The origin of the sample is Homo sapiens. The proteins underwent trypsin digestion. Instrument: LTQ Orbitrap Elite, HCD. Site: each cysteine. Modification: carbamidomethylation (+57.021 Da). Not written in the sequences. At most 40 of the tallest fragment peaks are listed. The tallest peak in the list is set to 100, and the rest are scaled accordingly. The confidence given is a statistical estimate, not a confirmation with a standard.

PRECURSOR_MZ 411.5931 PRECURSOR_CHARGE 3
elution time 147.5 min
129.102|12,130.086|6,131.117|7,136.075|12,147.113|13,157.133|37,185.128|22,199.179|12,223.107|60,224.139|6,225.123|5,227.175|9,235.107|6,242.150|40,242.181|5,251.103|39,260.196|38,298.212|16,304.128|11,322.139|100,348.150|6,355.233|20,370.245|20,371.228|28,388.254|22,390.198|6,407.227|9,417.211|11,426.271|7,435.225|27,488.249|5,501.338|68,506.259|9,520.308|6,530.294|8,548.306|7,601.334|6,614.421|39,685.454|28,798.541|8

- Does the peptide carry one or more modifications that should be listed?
  No, none to report.

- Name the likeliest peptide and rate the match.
  SYALLALLQLK (99%)

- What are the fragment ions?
  129.10	y1-18
130.09	y1-17
136.08	imm. Y
147.11	y1
157.13	AL-28 internal
185.13	AL internal
199.18	LL-28 internal
223.11	a2
227.18	LL internal
235.11	YA internal
242.15	LQ internal
251.10	b2
260.20	y2
298.21	ALL internal
304.13	b3-18
322.14	b3
355.23	LLQ internal
370.25	y3-18
371.23	y3-17
388.25	y3
407.23	a4
417.21	b4-18
426.27	ALLQ internal
435.23	b4
501.34	y4
520.31	a5
530.29	b5-18
548.31	b5
601.33	b6-18
614.42	y5
685.45	y6
798.54	y7

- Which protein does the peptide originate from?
  Complement C3 (C3, P01024), residues 1234 to 1244.